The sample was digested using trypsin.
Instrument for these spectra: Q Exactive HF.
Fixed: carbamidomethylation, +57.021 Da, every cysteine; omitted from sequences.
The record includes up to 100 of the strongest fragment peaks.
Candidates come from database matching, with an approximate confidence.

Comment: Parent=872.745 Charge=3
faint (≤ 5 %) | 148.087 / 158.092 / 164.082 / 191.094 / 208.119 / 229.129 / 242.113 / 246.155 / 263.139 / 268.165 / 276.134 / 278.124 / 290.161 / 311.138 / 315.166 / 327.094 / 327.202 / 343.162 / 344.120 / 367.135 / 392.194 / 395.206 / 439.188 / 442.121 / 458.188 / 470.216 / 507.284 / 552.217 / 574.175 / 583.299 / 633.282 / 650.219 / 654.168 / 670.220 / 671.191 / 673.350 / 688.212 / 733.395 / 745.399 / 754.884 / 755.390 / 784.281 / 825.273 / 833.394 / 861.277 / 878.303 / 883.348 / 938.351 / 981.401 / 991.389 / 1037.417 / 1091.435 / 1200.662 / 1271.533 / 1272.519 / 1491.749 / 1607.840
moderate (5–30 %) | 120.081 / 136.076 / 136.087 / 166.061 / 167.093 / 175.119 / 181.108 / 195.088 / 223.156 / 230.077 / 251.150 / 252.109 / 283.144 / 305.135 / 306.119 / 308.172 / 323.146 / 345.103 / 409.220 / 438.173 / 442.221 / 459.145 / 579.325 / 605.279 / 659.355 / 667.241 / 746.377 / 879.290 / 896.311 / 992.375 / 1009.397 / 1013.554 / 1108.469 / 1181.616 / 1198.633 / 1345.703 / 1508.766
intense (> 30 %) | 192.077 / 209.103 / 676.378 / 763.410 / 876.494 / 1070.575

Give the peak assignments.
y1 175.12
y2 246.16
y3 409.22
y5 579.33
y6 676.38
y7 763.41
y8 876.49
y9 1013.55
y9 2+ 507.28
y10 1070.58
y11 1198.63
y12 1345.70
y12 2+ 673.35
y13 1508.77
y13 2+ 754.88
y14 1607.84
b2 209.10
b3 323.15
b4 438.17
b5 552.22
b6 667.24
b9 896.31
b10 1009.40
b11 1108.47
b12 1271.53
y1-NH3 158.09
y2-NH3 229.13
y3-NH3 392.19
y6-NH3 659.36
y7-H2O 745.40
y7-NH3 746.38
y11-NH3 1181.62
y13-NH3 1491.75
b2-H2O 191.09
b3-H2O 305.14
b3-NH3 306.12
b6-NH3 650.22
b9-H2O 878.30
b9-NH3 879.29
b10-H2O 991.39
b10-NH3 992.38
b11-NH3 1091.44
a2 181.11
a10 981.40
GH-CO internal 167.09
GH internal 195.09
HI-CO internal 223.16
ND internal 230.08
SPG internal 242.11
HI internal 251.15
HN internal 252.11
VY internal 263.14
PGI internal 268.17
FQ internal 276.13
YF-CO internal 283.14
GHI internal 308.17
YF internal 311.14
GGDL internal 343.16
NDN internal 344.12
DND internal 345.10
HND internal 367.14
GHIS internal 395.21
NDND internal 459.15
FQGH internal 470.22
immonium F 120.08
immonium Y 136.08
y13 2+ iso1 755.39

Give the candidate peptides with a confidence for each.
AHNDNDGGDLVYFQGHISPGIYAR 99%

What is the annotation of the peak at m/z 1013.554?
m/z 1013.554: y9, the last 9 residues (HISPGIYAR), charge 1+.

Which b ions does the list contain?
b2, b3, b4, b5, b6, b9, b10, b11 and b12.

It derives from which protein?
Pyruvate dehydrogenase E1 component (aceE, B4F0Y8, Proteus mirabilis), residues 129 to 152.